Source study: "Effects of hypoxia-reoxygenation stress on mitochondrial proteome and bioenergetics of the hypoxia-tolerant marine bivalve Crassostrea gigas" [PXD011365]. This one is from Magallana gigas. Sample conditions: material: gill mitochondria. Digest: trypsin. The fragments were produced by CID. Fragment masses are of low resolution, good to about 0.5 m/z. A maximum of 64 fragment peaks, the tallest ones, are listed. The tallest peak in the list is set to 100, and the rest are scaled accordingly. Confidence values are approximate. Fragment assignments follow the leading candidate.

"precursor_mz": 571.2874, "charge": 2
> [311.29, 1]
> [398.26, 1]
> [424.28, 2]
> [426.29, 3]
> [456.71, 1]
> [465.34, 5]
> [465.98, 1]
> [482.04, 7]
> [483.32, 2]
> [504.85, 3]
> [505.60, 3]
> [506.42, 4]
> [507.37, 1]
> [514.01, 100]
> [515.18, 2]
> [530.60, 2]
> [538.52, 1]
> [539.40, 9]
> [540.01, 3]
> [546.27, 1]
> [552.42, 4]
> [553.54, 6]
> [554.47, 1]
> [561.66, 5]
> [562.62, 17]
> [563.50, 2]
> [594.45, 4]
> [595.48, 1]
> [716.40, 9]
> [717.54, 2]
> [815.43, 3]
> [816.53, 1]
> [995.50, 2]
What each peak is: 426.29 = b_4; 465.34 = y_8 2+; 504.85 = y_9-H2O 2+; 514.01 = y_9 2+; 562.62 = precursor-H2O 2+; 716.40 = y_6; 717.54 = y_6 isotope; 815.43 = y_7; 816.53 = y_7 isotope; 995.50 = b_9
Matches: {"DPNVHSM(ox)VVK": "very strong"}
Molecular formula: C48H80N14O16S; Mass error: +0.4 ppm; Bonds covered: 5 of 9; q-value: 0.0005